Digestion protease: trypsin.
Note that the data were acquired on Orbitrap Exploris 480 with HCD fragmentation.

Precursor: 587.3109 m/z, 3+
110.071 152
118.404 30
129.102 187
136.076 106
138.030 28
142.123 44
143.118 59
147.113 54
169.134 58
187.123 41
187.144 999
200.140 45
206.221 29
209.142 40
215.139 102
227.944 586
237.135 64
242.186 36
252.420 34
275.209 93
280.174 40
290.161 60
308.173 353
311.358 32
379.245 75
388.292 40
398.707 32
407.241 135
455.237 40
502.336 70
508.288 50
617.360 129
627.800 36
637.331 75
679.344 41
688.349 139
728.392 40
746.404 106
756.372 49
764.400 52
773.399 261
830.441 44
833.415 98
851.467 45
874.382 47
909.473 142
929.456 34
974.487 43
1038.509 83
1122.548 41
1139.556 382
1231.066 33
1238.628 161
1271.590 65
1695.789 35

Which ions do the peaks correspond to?
110.07: imm. H, 129.10: y1-H2O+, 136.08: imm. Y, 147.11: y1+, 187.14: a2+, 209.14: int. HV-CO, 215.14: b2+, 237.14: int. HV, 242.19: int. LK, 275.21: y2+, 308.17: int. GLH, 388.29: y3+, 407.24: int. GLHV, 455.24: y7++, 502.34: y4+, 617.36: y5+, 679.34: y11-H2O++, 688.35: y11++, 728.39: y6-H2O+, 746.40: y6+, 764.40: y13-H2O++, 773.40: y13++, 851.47: b8+, 909.47: y7+, 1038.51: y8+, 1139.56: y9+, 1238.63: y10+

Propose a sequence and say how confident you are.
TIGLHVTEYEDNLKK
Match confidence: very high, 99%

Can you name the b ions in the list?
b2 and b8.

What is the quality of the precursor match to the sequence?
By calculation the m/z is 587.3123, which means an error of -2.5 ppm.

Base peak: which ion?
m/z 187.144 is identified as a2+, representing the first 2 residues (TI), charge 1+, minus CO.

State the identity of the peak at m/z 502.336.
The peak at m/z 502.336 is y4+: the last 4 residues (NLKK), charge 1+.